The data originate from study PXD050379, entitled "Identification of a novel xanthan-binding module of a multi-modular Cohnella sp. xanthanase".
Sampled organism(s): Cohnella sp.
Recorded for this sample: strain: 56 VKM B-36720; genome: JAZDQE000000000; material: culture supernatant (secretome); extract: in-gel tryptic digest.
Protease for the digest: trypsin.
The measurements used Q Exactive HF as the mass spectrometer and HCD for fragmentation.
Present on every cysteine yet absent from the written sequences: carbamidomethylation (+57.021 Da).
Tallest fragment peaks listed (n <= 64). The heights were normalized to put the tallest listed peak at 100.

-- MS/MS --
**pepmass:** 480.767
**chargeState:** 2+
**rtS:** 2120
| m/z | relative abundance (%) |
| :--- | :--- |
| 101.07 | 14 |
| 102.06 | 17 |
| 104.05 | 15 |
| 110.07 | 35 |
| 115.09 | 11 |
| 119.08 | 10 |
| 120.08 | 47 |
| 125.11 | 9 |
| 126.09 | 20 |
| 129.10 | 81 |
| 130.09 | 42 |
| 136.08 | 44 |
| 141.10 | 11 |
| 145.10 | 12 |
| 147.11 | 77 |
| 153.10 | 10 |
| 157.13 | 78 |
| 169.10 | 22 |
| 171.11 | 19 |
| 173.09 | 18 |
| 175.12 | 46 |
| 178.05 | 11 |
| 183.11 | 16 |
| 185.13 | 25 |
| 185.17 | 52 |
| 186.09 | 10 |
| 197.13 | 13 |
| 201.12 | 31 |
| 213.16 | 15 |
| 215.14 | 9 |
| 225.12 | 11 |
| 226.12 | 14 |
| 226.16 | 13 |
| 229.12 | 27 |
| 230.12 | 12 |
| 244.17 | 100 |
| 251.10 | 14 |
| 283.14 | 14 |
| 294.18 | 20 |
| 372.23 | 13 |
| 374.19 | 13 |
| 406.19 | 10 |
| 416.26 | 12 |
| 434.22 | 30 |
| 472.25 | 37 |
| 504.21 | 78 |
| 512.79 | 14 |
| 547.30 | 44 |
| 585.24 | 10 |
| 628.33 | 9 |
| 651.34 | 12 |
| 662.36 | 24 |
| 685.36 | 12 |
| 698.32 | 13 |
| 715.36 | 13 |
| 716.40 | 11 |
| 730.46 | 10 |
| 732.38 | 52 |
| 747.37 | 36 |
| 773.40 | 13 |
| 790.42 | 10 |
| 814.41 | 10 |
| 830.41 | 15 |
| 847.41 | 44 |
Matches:
1. [Acetyl]-KQGMDLVK, less likely, 35%
2. VLPAGYDPK via the M+1 peak, less likely, 10%
The fragments do not clearly separate these candidates.
Annotated peaks for the leading candidate:
101.07 → imm(Q)
104.05 → imm(M)
129.10 → y1-H2O
130.09 → y1-NH3
147.11 → y1
171.11 → b1
472.25 → parent-NH3^2
585.24 → b5-NH3
662.36 → y6
698.32 → b6-NH3
790.42 → y7
814.41 → b7